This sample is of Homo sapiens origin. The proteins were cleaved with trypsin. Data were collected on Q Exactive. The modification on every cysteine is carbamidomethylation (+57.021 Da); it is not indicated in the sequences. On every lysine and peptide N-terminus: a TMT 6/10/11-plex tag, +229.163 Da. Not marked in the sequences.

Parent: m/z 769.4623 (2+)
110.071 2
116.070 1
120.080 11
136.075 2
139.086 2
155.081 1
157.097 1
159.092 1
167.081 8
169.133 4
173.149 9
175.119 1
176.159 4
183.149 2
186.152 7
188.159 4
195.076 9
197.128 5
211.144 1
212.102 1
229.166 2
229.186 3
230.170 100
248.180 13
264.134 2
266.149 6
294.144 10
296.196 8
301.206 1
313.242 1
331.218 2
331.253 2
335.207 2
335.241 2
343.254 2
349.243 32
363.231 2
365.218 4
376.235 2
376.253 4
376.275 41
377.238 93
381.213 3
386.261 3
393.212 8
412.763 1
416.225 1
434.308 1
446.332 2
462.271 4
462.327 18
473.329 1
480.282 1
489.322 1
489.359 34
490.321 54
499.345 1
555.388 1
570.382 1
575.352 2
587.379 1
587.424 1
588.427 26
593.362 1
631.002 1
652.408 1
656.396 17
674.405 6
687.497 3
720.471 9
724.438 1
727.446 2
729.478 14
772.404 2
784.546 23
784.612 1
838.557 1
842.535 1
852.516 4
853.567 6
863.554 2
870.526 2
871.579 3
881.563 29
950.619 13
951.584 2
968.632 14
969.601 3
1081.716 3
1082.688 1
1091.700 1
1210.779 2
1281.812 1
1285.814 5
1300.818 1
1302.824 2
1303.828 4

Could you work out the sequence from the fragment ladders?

With m/z 769.4623 and charge 2+, the precursor has a neutral mass of 1536.910 Da.

y series, reading in from the C-terminus, initial value water plus a proton (19.018):
y1 376.275: +357.257 = K(+229.16)
y2 489.359: +113.084 = L/I
y3 588.427: +99.068 = V
y4 687.497: +99.070 = V
y5 784.546: +97.049 = P
MH+ - last y ion: 753.37 = a gap, left open

From the N-terminus, the b series, with one proton (1.007) as its origin:
b1 377.238: +376.231 = F with the terminal +229.16
b2 490.321: +113.083 = L/I
b3 587.379: +97.058 = P

Joining the ladders at b 587.379 and y 784.546: 167.00 = S(+79.97)

Peptide: FLPS[+79.9663]PVVIK | calculated mass: 1536.909 Da. Caveat: nothing in these steps tells L from I.

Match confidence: 99%
What each peak is:
376.28,y1 +K
489.36,y2 +I
588.43,y3 +V
687.50,y4 +V
784.55,y5 +P
377.24,b1 +F
490.32,b2 +L
587.38,b3 +P
853.57,y6-H3PO4
950.62,y7-H3PO4
656.40,b4-H3PO4
852.52,b6-H3PO4
951.58,b7-H3PO4
349.24,a1
462.33,a2
720.47,p-H3PO4 2+
169.13,internal PV-CO
183.15,internal LP-CO
197.13,internal PV
211.14,internal LP
296.20,internal PVV
120.08,F immonium
230.17,tag ion